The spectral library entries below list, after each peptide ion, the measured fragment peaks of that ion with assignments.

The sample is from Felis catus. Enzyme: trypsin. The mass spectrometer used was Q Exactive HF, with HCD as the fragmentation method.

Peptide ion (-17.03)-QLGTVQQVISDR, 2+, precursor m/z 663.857
101.071 12 imm Q
102.055 11
120.081 40
129.102 19
130.086 6
131.082 44 int(GT-CO)
136.076 22
141.066 27 int(GT-H2O)
143.082 19
147.077 5
147.113 19
159.076 18 int(GT)
171.076 62
173.128 30 int(TV-CO)
175.119 77 y1
187.071 15
187.144 25
197.128 20 a2
199.180 16
201.123 23 int(TV)
212.102 10
212.139 15
225.124 17 b2
228.134 14 int(VQ)
229.119 10
240.098 12
256.166 5
257.124 12 int(QQ)
258.108 6
258.145 6 int(GTV)
284.159 5
290.146 12 y2
311.171 11
337.187 10
339.167 21
355.198 12 a4
356.192 12 int(VQQ)
360.151 12 y3-NH3
365.182 100 b4-H2O
377.178 62 y3
380.194 6
382.208 5
383.193 55 b4
414.222 6 y7-H2O(2+)
425.214 19
436.255 33
442.242 23
457.277 18
464.249 23 b5-H2O
482.259 15 b5
490.263 54 y4
589.330 36 y5
646.332 11
699.373 6 y6-H2O
700.358 13 y6-NH3
717.390 46 y6
759.378 55
810.408 6
827.432 6 y7-H2O
828.420 26 y7-NH3
834.432 6
845.449 78 y7
944.512 22 y8
1042.524 14
Certainty: high, 99%

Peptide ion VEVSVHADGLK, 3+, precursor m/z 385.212
55.055 11
57.058 1
69.071 2
70.066 11
72.082 100 imm V
74.061 4 y1(2+)
84.045 3 imm E-H2O
84.082 15 imm K-NH3
86.097 99 imm L/I
87.095 1
98.441 1
100.076 1
101.108 1 imm K
102.055 8 imm E
110.072 17 imm H
120.082 6
122.242 1
129.102 16 y1-H2O
130.086 12 y1-NH3
131.118 9
136.076 2
143.118 2 int(GL-CO)
145.097 2
145.842 1
147.113 16 y1
155.083 1
156.103 2
159.113 7 y3(2+)
171.113 5 int(GL)
175.119 10
182.093 1
183.113 7
183.149 1
185.166 2
187.109 2 int(VS)
187.145 2
197.127 1
200.104 2
201.123 23 a2
209.103 4 int(HA)
209.439 7
215.138 2
225.123 2
226.155 7
229.120 4 b2
242.150 6
244.166 41
298.139 2
299.174 9
306.159 1 int(SVH-H2O)
313.186 2
317.218 3 y3
319.206 2
320.675 7 y6(2+)
324.166 2 int(SVH)
357.247 4
368.231 2
394.250 1
432.245 2 y4
466.237 2
494.236 2
503.283 6 y5
527.355 1
640.340 2 y6
Certainty: high, 99%

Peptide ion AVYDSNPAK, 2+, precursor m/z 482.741
70.066 34 imm P
72.082 100 imm V
74.061 3
84.045 25
84.082 17 imm K-NH3
86.097 56
87.055 4 imm N
101.071 7
102.055 5
110.071 6
115.086 3
127.087 18
129.066 4
129.102 29 y1-H2O
130.087 7 y1-NH3
131.082 65
136.076 33 imm Y
138.055 5
141.067 5
143.118 61 a2
147.113 17 y1
155.082 28
158.093 4
159.077 39
169.133 4
171.113 15 b2
172.071 3
175.119 31
183.112 5
183.150 3
185.165 4
201.124 37 y2-NH3
209.199 23
216.100 4
228.098 5
229.119 14
246.158 5
289.381 4
315.202 22 y3
327.163 5
365.183 6
371.183 4
383.213 4
384.220 6
385.217 4
404.186 4
414.234 6
472.253 5
498.236 4
516.274 5 y5
517.274 14
536.244 13 b5
555.290 6
631.303 13 y6
655.349 5
671.343 14
693.362 3
712.360 6
735.342 5
740.344 4
741.358 5
794.368 14 y7
798.370 8
800.378 4
Certainty: high, 99%